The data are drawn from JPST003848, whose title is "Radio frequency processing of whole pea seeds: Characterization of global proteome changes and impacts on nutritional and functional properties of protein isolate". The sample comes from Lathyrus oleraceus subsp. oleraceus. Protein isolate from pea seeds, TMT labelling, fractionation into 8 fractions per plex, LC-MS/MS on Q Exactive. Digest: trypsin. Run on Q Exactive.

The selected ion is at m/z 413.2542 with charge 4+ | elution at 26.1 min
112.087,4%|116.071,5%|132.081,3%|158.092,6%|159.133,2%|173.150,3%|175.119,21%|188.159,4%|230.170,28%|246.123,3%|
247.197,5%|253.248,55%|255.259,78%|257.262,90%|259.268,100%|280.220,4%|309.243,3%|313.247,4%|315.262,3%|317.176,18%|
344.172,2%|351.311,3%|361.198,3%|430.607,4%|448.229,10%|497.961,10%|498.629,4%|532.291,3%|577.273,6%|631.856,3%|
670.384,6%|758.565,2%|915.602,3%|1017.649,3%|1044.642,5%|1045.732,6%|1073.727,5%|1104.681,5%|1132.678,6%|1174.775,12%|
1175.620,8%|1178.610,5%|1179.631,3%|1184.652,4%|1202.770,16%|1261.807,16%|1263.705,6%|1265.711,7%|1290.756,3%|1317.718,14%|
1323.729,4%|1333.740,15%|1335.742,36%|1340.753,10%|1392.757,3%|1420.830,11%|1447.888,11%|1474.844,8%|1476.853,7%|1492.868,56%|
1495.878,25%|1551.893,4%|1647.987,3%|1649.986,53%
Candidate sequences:
1) [TMT6plex]-K[TMT6plex]K[TMT6plex]EESWR | good, 90%
Modifications: a TMT 6/10/11-plex tag on the N-terminus, a TMT 6/10/11-plex tag on K1 and a TMT 6/10/11-plex tag on K2; Elemental formula: C66[13C]12H127N16[15N]3O19; Mass error: +0.5 ppm; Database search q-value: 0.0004
Assigned peaks:
112.087,4% (imm(R-17))|116.071,5% (?)|132.081,3% (?)|158.092,6% (y1-17)|159.133,2% (?)|173.150,3% (?)|175.119,21% (y1)|188.159,4% (?)|230.170,28% (cleaved tag)|246.123,3% (?)|
247.197,5% (?)|253.248,55% (?)|255.259,78% (?)|257.262,90% (?)|259.268,100% (?)|280.220,4% (?)|309.243,3% (?)|313.247,4% (?)|315.262,3% (?)|317.176,18% (?)|
344.172,2% (y2-17)|351.311,3% (?)|361.198,3% (y2)|430.607,4% (b5^3)|448.229,10% (y3)|497.961,10% (?)|498.629,4% (?)|532.291,3% (y6^2)|577.273,6% (y4)|631.856,3% (?)|
670.384,6% (?)|758.565,2% (?)|915.602,3% (?)|1017.649,3% (?)|1044.642,5% (?)|1045.732,6% (a3)|1073.727,5% (b3)|1104.681,5% (?)|1132.678,6% (?)|1174.775,12% (a4)|
1175.620,8% (?)|1178.610,5% (?)|1179.631,3% (?)|1184.652,4% (?)|1202.770,16% (b4)|1261.807,16% (?)|1263.705,6% (?)|1265.711,7% (?)|1290.756,3% (?)|1317.718,14% (?)|
1323.729,4% (?)|1333.740,15% (?)|1335.742,36% (?)|1340.753,10% (?)|1392.757,3% (?)|1420.830,11% (?)|1447.888,11% (?)|1474.844,8% (?)|1476.853,7% (?)|1492.868,56% (?)|
1495.878,25% (?)|1551.893,4% (?)|1647.987,3% (?)|1649.986,53% (p)